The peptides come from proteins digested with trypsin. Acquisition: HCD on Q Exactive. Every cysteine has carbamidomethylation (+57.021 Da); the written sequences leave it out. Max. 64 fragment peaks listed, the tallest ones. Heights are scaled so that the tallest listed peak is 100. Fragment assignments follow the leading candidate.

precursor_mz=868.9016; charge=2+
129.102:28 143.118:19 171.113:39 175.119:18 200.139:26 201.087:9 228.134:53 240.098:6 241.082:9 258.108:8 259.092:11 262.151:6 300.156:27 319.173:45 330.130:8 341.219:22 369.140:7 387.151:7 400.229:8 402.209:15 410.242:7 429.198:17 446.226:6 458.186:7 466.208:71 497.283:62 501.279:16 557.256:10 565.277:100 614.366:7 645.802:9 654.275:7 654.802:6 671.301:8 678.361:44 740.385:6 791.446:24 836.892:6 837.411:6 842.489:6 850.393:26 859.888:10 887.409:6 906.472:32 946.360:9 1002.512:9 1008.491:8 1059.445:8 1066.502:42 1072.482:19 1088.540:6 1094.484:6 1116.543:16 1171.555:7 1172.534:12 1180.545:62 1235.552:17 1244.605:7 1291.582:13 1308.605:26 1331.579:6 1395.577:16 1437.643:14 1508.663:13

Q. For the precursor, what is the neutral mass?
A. With 1.00728 as the proton mass, (m/z − 1.00728) × 2 = 1735.789 Da.

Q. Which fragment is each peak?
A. a2 = 143.118; b2 = 171.113; y1 = 175.119; internal AE = 201.087; internal EQ-H2O = 240.098; internal EE-H2O = 241.082; internal EQ = 258.108; internal EE = 259.092; y2 = 262.151; b3 = 300.156; y3 = 319.173; internal AEE = 330.130; internal EEQ-H2O = 369.140; internal EEQ = 387.151; y4-CH4SO = 402.209; b4 = 429.198; internal AEEQ = 458.186; y4 = 466.208; y5-CH4SO = 501.279; b5 = 557.256; y5 = 565.277; y6-CH4SO = 614.366; y11-H2O²⁺ = 645.802; b6-NH3 = 654.275; y11²⁺ = 654.802; b6 = 671.301; y6 = 678.361; y7 = 791.446; parent-H2O²⁺ = 859.888; y8 = 906.472; b8 = 946.360; b9 = 1059.445; y9 = 1066.502; y10-CH4SO = 1116.543; b10 = 1172.534; y10 = 1180.545; y11-CH4SO = 1244.605; y11-NH3 = 1291.582; y11 = 1308.605; y12 = 1437.643

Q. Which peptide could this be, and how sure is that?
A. {"VAEEQNCDLIVM(ox)GSR": "99%"}

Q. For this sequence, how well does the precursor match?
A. Calculation gives m/z 868.9007, hence an error of +1.0 ppm.

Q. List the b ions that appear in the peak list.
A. b2, b3, b4, b5, b6, b8, b9 and b10.